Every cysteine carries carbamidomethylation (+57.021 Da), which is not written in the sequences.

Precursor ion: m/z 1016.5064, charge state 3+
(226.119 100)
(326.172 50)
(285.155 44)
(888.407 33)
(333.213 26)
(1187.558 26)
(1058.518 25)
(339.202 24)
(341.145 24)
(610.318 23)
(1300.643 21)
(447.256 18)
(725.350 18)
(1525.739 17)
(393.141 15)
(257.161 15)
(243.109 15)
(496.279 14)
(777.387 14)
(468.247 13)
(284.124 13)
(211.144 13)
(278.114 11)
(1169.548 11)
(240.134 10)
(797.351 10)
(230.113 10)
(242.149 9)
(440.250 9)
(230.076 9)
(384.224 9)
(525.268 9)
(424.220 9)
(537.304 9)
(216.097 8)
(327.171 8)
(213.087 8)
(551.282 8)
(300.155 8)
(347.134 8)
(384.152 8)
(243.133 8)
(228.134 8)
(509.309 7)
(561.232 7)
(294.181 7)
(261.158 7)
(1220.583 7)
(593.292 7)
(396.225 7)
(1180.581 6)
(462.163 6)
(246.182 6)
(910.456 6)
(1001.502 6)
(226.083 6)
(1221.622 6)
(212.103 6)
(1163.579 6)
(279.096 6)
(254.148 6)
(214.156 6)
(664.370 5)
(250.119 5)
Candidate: GNIVGLNQNTGEPIDPQIEGIYDNYSVK - 0.99
PTMs: none
Molecular formula: C133H207N35O47
Measured neutral mass: 3046.497 Da
Residues the ladder does not order: G1-I3, G5-D15, P16-Q17, V27-K28
Ion assignments: y(2) = 246.18, y(3) = 333.21, y(4) = 496.28, y(5) = 610.32, y(6) = 725.35, y(7) = 888.41, y(8) = 1001.50, y(9) = 1058.52, y(10) = 1187.56, y(11) = 1300.64, y(13) = 1525.74, b(3) = 285.16, b(4) = 384.22, y(5)-NH3 = 593.29, y(10)-H2O = 1169.55, b(5)-NH3 = 424.22, b(6)-NH3 = 537.30, a(3) = 257.16, internal GEP = 284.12, internal IEG = 300.16, internal PID = 326.17, internal PQI = 339.20, internal DPQ = 341.15, internal YDN = 393.14, internal PQIE = 468.25, internal PQIEG = 525.27, internal PIDPQ = 551.28, internal PIDPQI = 664.37

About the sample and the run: Protein digestion was performed with trypsin. The peptide ions were fragmented by HCD.